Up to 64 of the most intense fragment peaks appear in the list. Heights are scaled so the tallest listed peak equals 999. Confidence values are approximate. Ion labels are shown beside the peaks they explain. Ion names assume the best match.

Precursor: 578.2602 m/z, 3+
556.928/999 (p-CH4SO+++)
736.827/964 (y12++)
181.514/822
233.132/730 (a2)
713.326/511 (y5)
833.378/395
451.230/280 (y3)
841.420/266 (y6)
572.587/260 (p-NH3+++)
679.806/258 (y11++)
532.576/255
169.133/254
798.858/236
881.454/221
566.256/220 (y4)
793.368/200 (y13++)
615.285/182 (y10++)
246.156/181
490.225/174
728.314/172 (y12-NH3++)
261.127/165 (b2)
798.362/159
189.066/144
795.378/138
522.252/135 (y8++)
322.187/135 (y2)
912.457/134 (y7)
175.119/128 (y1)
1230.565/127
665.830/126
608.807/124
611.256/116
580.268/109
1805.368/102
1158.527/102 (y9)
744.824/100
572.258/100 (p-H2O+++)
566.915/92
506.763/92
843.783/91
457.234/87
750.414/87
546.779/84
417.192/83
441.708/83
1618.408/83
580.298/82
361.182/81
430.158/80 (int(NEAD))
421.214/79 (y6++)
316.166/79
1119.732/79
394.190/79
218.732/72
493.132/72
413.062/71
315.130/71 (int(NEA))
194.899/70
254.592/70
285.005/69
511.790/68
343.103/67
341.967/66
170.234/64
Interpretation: M[Oxidation]INEADMAKFDEFR (confidence 99%)
Formula: C74H113N19O25S2; Bonds covered: 13 of 13; Observed mass: 1731.759 Da; Order not shown by the fragments: none

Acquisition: Material from Chlamydomonas reinhardtii was analysed. Sample conditions: strain: CC-4422 (dhc1b-3, mt+); genotype: dhc1b-3 temperature-sensitive dynein-2 heavy chain mutant; material: cilia; treatment: 34 °C for 10 hours, in situ DSSO cross-linking; medium: Tris-acetate-phosphate (TAP); extract: DSSO cross-linked peptides, size exclusion chromatography fraction; fraction: SEC B12. Protease: trypsin. The mass spectrometer used for acquisition was Orbitrap Eclipse.